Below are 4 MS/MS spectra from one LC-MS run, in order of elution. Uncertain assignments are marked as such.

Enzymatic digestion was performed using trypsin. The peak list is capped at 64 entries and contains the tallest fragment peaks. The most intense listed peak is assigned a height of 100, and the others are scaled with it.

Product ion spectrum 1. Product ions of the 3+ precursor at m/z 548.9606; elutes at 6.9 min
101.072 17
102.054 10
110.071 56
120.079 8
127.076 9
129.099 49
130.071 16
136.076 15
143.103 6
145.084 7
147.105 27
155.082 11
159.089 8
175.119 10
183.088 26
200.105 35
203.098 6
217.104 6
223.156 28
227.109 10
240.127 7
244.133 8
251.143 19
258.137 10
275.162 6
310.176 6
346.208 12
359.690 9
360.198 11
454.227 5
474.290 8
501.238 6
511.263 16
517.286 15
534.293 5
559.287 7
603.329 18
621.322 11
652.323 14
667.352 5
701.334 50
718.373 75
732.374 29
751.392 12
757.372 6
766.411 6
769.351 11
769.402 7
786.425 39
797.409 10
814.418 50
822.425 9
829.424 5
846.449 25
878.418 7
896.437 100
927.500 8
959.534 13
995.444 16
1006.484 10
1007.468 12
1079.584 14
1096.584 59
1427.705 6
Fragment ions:
b3-H2O++: 127.076
internal GAA: 200.105
y4+: 346.208
y8++: 359.690
y6+: 534.293
y7+: 621.322
b8+: 701.334
y8+: 718.373
a9+: 786.425
b9+: 814.418
b10+: 927.500
b16+: 1427.705
Peptide call: GGRTASGNIIPSSTGAAK
P(correct): 0.90
Close rivals: none
Further peaks fit a co-eluting peptide: HINTWVAQK (2+, m/z 548.80): b5+ 652.323, b6+ 751.392, b7+ 822.425, y7+ 846.449, y8+ 959.534

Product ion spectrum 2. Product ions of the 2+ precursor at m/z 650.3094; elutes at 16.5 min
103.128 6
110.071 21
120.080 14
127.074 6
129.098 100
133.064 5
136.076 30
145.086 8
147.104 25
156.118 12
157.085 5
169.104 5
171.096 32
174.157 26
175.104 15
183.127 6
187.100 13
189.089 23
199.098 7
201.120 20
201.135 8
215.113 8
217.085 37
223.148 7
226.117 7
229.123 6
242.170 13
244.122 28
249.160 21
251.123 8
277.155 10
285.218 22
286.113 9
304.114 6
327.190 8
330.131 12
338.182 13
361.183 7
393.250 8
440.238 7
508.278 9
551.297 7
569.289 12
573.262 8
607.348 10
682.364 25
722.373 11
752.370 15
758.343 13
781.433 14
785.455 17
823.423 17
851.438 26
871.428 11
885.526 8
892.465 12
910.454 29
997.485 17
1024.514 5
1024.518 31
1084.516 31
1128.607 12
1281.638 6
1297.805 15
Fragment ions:
b3+: 330.131
y3+: 361.183
y5+: 573.262
y7+: 758.343
y8+: 871.428
Peptide call: DVDVIANPDGER
P(correct): 0.75
Close rivals: none
Further peaks fit a co-eluting peptide: YLDQVLEHQR (2+, m/z 650.83): b2+ 277.155, y3+ 440.238, y5+ 682.364, y6+ 781.433, y8+ 1024.518

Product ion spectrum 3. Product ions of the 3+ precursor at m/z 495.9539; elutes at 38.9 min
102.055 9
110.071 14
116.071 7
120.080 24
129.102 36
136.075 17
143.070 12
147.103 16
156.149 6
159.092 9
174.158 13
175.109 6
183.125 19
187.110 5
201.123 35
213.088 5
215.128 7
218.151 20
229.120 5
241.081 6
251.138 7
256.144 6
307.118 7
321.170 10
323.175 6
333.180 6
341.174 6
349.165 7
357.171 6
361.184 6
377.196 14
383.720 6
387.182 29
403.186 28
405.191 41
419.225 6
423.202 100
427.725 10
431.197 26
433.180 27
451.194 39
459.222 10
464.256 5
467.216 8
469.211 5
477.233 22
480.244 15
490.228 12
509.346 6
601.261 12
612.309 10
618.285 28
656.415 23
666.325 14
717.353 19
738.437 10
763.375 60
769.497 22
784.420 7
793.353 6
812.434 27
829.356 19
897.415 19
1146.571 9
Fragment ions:
immonium E: 102.055
immonium F: 120.080
y3+: 361.184
y4+: 490.228
b5+: 509.346
y5-NH3+: 601.261
y5+: 618.285
b6+: 656.415
y6+: 717.353
b7+: 769.497
y7-H2O+: 812.434
Peptide call: KPIVAFIVQEGER
P(correct): 0.95
Close rivals: none

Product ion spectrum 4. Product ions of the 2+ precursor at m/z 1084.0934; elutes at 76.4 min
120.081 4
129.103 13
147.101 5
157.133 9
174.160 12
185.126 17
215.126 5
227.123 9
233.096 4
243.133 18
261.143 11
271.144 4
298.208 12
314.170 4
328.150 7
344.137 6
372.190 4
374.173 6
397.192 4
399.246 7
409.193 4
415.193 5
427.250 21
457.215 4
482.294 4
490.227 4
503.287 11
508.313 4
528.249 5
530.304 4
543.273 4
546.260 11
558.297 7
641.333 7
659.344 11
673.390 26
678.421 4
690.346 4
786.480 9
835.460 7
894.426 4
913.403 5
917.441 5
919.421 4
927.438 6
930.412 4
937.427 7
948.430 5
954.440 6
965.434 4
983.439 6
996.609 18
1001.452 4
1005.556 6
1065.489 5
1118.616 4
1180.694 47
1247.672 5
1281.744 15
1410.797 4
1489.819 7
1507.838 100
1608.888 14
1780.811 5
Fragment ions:
y1-H2O+: 129.103
a2+: 157.133
b2+: 185.126
internal MT: 233.096
internal LE: 243.133
internal TPE: 328.150
y3-H2O+: 372.190
internal LEM: 374.173
y4+: 503.287
internal PSPLI: 508.313
a5+: 530.304
b5+: 558.297
b6-H2O+: 641.333
b6+: 659.344
y6+: 673.390
y7+: 786.480
y9+: 996.609
y11+: 1180.694
y12+: 1281.744
y13+: 1410.797
y14-H2O+: 1489.819
y14+: 1507.838
y15+: 1608.888
Peptide call: AILEMTPETPSPLIGILENK as its M+1 isotope
P(correct): 0.90
Close rivals: none